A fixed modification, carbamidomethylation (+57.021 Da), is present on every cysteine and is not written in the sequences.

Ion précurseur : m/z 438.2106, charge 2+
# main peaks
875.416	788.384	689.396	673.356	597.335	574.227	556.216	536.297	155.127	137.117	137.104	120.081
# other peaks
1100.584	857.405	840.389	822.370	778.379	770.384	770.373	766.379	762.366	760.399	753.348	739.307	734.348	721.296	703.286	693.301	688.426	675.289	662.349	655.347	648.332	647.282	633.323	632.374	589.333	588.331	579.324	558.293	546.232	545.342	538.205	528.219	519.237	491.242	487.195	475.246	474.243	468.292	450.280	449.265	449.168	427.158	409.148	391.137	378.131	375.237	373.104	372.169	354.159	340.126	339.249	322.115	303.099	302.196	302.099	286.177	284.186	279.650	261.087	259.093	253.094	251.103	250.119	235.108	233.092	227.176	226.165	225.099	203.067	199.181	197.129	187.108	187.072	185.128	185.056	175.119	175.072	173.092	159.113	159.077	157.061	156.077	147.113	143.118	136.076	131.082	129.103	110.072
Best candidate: SDHSFFK(+8.01), 99%
Mods: a heavy SILAC label on K7; Error: +0.2 ppm; Bonds covered: 6 of 6; Precursor neutral mass: 874.407 Da
Peak annotations:
| m/z | ion |
|---|---|
| 155.127 | y1 |
| 302.196 | y2 |
| 449.265 | y3 |
| 536.297 | y4 |
| 673.356 | y5 |
| 788.384 | y6 |
| 203.067 | b2 |
| 340.126 | b3 |
| 427.158 | b4 |
| 574.227 | b5 |
| 721.296 | b6 |
| 137.117 | y1-H2O |
| 284.186 | y2-H2O |
| 655.347 | y5-H2O |
| 770.373 | y6-H2O |
| 185.056 | b2-H2O |
| 322.115 | b3-H2O |
| 409.148 | b4-H2O |
| 556.216 | b5-H2O |
| 703.286 | b6-H2O |
| 175.072 | a2 |
| 546.232 | a5 |
| 693.301 | a6 |
| 875.416 | p |
| 225.099 | HS internal |
| 235.108 | SF internal |
| 253.094 | DH internal |
| 354.159 | HSF-H2O internal |
| 372.169 | HSF internal |
| 487.195 | DHSF internal |
| 519.237 | HSFF internal |
| 110.072 | imm H |
| 120.081 | imm F |

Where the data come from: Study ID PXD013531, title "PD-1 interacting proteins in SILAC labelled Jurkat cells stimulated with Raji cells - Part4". Sampled organism(s): Homo sapiens. Conditions of this sample: strain: Jurkat T cells with heavy-labelled Raji B cells; material: PD-1-OST affinity-purified complexes from cell lysate; extract: Strep-Tactin affinity purification. The proteins underwent trypsin digestion. Measurements were performed with Orbitrap Fusion Lumos as the instrument. Charge deconvolution was applied to those fragments whose charge was readable.